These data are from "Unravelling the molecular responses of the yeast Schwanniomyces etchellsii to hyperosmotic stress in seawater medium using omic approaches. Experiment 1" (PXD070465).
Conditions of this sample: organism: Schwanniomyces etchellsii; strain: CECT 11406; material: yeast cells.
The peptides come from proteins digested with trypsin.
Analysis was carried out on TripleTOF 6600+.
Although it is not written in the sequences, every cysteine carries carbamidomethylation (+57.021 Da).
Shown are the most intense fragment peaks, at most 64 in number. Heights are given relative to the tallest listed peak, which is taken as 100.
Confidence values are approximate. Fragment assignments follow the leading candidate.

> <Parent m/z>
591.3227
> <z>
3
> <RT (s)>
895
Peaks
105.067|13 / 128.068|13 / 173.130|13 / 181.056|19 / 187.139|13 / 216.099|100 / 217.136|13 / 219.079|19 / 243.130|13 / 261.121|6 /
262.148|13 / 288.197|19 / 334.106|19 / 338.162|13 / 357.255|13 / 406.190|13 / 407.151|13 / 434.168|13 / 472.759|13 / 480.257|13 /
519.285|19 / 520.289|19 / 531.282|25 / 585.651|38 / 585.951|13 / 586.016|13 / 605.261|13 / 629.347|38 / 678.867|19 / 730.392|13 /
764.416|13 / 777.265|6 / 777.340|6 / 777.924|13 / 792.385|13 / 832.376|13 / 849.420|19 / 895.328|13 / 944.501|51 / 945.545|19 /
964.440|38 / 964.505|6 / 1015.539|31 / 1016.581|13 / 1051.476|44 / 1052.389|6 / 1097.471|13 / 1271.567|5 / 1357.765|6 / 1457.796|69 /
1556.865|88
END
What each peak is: y8 at 944.501, y8(2+) at 472.759, y9 +A at 1015.539, y11(2+) +EI at 629.347, y12(2+) +V at 678.867, y13 +T at 1457.796, y14 +V at 1556.865, b2 +SQ at 216.099, precursor-NH3(3+) at 585.651
Peptide: SQVTVEIAPTSDRLQK
Confidence: probable
Chemical formula: C75H130N22O27
Calculated monoisotopic mass: 1770.9476 Da
Mass error: -0.7 ppm
Bonds covered: 6 of 15
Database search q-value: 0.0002
Measured neutral mass: 1770.946 Da